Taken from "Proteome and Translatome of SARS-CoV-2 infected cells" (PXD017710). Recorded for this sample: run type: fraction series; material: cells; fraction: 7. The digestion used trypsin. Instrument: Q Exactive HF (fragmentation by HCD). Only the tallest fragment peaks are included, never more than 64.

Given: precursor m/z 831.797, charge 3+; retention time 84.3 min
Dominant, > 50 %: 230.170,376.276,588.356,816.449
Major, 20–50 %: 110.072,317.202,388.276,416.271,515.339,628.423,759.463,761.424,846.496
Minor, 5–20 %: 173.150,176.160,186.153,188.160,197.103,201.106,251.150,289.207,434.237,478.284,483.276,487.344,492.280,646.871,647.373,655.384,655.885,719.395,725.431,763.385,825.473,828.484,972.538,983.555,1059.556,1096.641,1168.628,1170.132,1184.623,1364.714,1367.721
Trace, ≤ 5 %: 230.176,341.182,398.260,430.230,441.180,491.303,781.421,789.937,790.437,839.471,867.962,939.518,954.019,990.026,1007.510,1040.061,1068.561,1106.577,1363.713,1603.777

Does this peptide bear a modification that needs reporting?
Yes. To report: a TMT 6/10/11-plex tag on the N-terminus and a TMT 6/10/11-plex tag on K19.

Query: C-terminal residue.
Lysine, K.

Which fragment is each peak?
110.072 imm. H | 230.170 whole tag | 251.150 HL internal | 289.207 a1 | 317.202 b1 | 376.276 y1 | 388.276 a2 | 398.260 b2-H2O | 416.271 b2 | 441.180 PMPD internal | 483.276 b7-H2O++ | 487.344 a3 | 491.303 y2 | 492.280 b7++ | 515.339 b3 | 588.356 y3 | 628.423 b4 | 646.871 b10-NH3++ | 647.373 b10-NH3++ isotope | 655.384 b10++ | 655.885 b10++ isotope | 719.395 y4 | 759.463 b5 | 761.424 b12++ | 781.421 b13-NH3++ | 789.937 b13++ | 790.437 b13++ isotope | 816.449 y5 | 828.484 b6-H2O | 839.471 b14++ | 846.496 b6 | 867.962 y14++ | 972.538 y7 | 983.555 b7 | 990.026 y16++ | 1059.556 b18++ | 1096.641 b8 | 1184.623 y9

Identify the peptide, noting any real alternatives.
(+229.16)-SVVLMSHLGRPDGVPMPDK(+229.16) 99%

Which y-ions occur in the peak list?
y1, y2, y3, y4, y5, y7, y9, y14 and y16.